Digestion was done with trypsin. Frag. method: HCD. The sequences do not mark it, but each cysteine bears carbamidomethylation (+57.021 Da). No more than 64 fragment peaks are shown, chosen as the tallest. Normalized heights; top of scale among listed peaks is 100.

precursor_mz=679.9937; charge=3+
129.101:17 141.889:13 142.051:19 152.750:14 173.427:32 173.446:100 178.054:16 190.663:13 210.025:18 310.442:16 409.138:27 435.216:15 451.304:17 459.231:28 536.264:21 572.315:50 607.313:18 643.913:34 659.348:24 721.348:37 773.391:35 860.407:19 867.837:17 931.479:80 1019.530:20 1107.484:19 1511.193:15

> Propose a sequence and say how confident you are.
* RSSGAISNSCSPLNATSGSGK, near certain, 99%

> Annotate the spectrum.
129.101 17 y1-H2O
141.889 13 none
142.051 19 none
152.750 14 none
173.427 32 none
173.446 100 none
178.054 16 none
190.663 13 none
210.025 18 none
310.442 16 none
409.138 27 none
435.216 15 y5
451.304 17 none
459.231 28 b5
536.264 21 y6
572.315 50 b6
607.313 18 y7
643.913 34 none
659.348 24 b7
721.348 37 y8
773.391 35 b8
860.407 19 none
867.837 17 none
931.479 80 y10
1019.530 20 none
1107.484 19 b11
1511.193 15 none

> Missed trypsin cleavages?
The peptide has 1, after R1.

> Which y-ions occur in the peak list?
y5, y6, y7, y8 and y10.

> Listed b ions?
b5, b6, b7, b8 and b11.